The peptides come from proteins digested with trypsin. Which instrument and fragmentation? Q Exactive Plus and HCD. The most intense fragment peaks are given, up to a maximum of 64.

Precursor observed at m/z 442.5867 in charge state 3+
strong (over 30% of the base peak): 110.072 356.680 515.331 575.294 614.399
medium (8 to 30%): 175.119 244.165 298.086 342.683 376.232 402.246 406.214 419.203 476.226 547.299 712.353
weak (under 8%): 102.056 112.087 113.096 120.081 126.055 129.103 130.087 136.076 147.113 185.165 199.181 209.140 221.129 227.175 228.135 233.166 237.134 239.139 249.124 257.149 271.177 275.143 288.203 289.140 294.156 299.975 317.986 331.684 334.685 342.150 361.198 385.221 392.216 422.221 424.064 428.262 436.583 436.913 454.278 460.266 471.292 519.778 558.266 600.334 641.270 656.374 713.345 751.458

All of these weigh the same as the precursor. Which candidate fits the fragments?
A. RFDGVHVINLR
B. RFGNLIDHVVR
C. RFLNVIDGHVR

RFDGVHVINLR, listed as A. b and y ions matched to peaks: 15 for A, 2 for B and 1 for C.

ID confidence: 0.99
Labelled peaks:
110.072  imm. H
356.680  b6(2+)
575.294  b5
515.331  y4
614.399  y5
376.232  y6(2+)
547.299  a5
402.246  y3
175.119  y1
476.226  b4
406.214  b7(2+)
712.353  b6
419.203  b3
120.081  imm. F
436.913  precursor-NH3(3+)
454.278  y8(2+)
209.140  VH-CO internal
751.458  y6
519.778  b9(2+)
237.134  VH internal
112.087  imm. R-NH3
294.156  GVH internal
288.203  y2
558.266  b5-NH3
271.177  y2-NH3
385.221  y3-NH3
228.135  IN internal
436.583  precursor-H2O(3+)